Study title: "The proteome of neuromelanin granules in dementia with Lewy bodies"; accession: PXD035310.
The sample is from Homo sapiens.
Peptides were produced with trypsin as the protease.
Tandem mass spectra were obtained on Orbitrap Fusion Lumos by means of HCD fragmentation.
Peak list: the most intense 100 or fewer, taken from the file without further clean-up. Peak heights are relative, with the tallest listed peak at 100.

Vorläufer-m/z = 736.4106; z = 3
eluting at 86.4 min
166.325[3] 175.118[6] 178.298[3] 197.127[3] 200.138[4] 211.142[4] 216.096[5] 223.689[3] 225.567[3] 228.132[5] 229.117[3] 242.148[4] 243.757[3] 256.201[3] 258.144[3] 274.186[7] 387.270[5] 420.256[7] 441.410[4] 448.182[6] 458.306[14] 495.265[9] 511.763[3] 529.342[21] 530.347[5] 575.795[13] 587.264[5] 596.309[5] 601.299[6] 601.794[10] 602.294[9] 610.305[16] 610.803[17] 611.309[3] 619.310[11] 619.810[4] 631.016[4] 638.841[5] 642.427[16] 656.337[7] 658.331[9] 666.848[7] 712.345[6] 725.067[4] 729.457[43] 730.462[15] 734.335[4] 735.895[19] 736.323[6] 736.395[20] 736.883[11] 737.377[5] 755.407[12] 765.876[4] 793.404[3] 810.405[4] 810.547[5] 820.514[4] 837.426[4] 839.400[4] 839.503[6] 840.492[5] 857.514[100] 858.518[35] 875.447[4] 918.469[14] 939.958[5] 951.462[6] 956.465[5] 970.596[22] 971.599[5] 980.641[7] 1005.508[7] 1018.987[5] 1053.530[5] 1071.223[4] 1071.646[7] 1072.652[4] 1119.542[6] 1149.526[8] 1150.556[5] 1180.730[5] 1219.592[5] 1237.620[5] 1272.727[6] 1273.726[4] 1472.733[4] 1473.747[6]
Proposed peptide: QYK(cam)PVVYSNTIQSLAAIVR
Match confidence: very weak
Competing matches: (cam)-QYKPVVYSNTIQSLAAIVR - very weak
The site of the modification is ambiguous.
Neutral mass: 2206.210 Da
Labelled peaks, assuming the first: y8 at 857.514 | y7 at 729.457 | y8 13C at 858.518 | y9 at 970.596 | y5 at 529.342 | b10-17^2+ at 610.803 | b10-18^2+ at 610.305 | y6 at 642.427 | y7 13C at 730.462 | b7-17 at 918.469 | y4 at 458.306 | b6-17 at 755.407 | b10^2+ at 619.310 | b5-17 at 656.337 | y8-18^2+ at 420.256 | y10 at 1071.646 | y2 at 274.186 | b11-18^2+ at 666.848 | b9-17 at 1119.542 | y1 at 175.118 | y12 at 1272.727 | y8-18 at 839.503 | y5 13C at 530.347 | b10 at 1237.620 | y8-17 at 840.492 | y9 13C at 971.599 | y3 at 387.270 | internal NT at 216.096 | b10-18 at 1219.592 | y10 13C at 1072.652 | b10^2+ 13C at 619.810 | internal IQ at 242.148 | y12 13C at 1273.726 | b8^2+ at 511.763 | internal PV at 197.127 | b10-17^2+ 13C at 611.309